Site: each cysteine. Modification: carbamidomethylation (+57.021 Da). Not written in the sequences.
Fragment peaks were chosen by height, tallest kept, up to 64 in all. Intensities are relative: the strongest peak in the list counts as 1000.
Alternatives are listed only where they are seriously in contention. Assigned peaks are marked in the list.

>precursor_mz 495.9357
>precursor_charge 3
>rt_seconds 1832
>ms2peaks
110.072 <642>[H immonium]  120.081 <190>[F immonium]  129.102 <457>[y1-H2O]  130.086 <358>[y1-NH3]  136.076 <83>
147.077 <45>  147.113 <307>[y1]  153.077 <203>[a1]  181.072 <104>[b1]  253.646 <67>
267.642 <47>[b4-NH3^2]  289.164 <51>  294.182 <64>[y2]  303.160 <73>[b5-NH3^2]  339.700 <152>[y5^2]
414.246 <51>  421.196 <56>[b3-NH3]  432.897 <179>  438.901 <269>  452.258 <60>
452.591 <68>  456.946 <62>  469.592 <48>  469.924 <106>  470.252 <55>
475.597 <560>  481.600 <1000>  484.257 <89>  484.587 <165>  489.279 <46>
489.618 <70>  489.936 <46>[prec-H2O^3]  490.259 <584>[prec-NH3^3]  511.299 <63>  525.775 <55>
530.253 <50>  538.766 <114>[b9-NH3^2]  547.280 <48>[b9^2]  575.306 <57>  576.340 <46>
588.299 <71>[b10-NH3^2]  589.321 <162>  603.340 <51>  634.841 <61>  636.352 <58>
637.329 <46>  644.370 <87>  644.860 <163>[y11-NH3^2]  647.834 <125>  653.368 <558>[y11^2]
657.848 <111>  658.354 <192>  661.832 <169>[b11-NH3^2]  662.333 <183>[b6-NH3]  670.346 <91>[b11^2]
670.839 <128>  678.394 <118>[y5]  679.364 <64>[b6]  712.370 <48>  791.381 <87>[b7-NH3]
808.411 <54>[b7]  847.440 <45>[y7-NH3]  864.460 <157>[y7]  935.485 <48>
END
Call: [Carbamyl]-HTRLAGEERVFK [very strong]
Modifications: carbamylation on the N-terminus | Molecular formula: C64H104N22O19 | Calculated monoisotopic mass: 1484.7848 Da | Explained intensity: 54% | Species: Homo sapiens | Residues the ladder does not order: T2-A5, E8-R9

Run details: The sample originates from Homo sapiens. Recorded for this sample: strain: U2OS; treatment: hydroxyurea; time: 24 h; extract: His10-SUMO-2 conjugate purification (denaturing). Digestion enzyme: trypsin. The fragmentation method was HCD.